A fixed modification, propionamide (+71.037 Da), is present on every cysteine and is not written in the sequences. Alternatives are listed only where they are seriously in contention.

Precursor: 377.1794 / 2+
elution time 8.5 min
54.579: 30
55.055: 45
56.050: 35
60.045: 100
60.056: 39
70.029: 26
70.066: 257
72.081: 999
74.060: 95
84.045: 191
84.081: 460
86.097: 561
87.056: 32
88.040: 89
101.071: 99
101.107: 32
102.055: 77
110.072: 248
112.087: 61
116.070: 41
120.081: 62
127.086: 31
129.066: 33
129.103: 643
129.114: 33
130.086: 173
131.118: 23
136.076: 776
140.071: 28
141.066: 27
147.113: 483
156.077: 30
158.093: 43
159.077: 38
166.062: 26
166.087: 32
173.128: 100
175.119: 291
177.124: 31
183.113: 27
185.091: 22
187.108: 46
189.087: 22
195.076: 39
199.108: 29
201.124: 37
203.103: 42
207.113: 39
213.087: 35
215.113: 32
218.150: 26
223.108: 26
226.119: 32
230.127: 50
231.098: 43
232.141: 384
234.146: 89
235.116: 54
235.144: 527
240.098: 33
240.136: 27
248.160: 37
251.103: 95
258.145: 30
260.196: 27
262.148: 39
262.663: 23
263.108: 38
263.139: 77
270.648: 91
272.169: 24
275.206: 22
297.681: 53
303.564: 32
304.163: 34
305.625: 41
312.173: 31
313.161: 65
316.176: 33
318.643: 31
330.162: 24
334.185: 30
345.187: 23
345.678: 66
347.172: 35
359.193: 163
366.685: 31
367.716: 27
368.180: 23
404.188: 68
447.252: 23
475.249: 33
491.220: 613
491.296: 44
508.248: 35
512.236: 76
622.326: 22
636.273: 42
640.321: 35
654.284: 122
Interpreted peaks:
- y1, 175.119
- y2, 232.141
- y4, 404.188
- y5, 491.220
- y6, 654.284
- b2, 263.139
- y1-17, 158.093
- y2-17, 215.113
- y6-18, 636.273
- y6-18^2, 318.643
- a2, 235.144
- immonium S, 60.045
- immonium V, 72.081
- immonium D, 88.040
- immonium R-17, 112.087
- immonium R, 129.114
- immonium Y, 136.076
Top hit: VYSGDGR [confident, 99%]
Modified residues: none
Chemical formula: C31H48N10O12
Error: -1.4 ppm
Intensity explained: 41%
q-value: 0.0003
Source protein: Complement component C7 (C7, Q29RQ1)
Position in protein: 168-174
Taxon: Bos taurus
Order not fixed by the main ion series: G4-D5

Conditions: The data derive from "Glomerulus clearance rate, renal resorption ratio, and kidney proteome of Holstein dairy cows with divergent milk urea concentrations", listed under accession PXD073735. The sample was taken from Bos taurus. Sample conditions: strain: German Holstein; material: kidney cortex and medulla; medium: total mixed ration, 15% crude protein. Proteins were cut into peptides with trypsin. Spectra were acquired on Q Exactive HF.